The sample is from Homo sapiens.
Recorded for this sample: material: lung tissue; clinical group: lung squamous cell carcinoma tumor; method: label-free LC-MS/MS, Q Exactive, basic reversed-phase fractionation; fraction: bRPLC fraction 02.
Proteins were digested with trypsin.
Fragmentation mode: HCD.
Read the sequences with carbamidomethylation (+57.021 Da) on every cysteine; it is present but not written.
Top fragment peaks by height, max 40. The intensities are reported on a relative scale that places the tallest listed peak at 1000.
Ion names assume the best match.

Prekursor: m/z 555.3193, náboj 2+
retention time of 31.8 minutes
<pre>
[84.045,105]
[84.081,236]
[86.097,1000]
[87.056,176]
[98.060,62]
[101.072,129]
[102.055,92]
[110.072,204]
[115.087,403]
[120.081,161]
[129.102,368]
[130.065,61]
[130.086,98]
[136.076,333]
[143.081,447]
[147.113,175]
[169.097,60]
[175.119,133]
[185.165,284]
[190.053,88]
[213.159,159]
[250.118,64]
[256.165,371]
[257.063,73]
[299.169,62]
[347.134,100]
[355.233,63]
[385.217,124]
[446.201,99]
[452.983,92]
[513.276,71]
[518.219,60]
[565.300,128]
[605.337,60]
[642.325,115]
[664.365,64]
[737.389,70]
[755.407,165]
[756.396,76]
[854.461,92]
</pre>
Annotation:
147.113	y1
385.217	y3
513.276	y4
642.325	y5
755.407	y6
854.461	y7
143.081	b1
256.165	b2
355.233	b3
129.102	y1-18
130.086	y1-17
737.389	y6-18
115.087	a1
185.165	int. LV-28
213.159	int. LV
84.045	imm E-18
84.081	imm K-17
86.097	imm L/I
101.072	imm Q
102.055	imm E
110.072	imm H
Leading candidate: (carb)-VLVLEQHTK
Reliability: 0.99
Runners-up: none
Precursor error: -0.0 ppm | Explained intensity: 71% | Species: Homo sapiens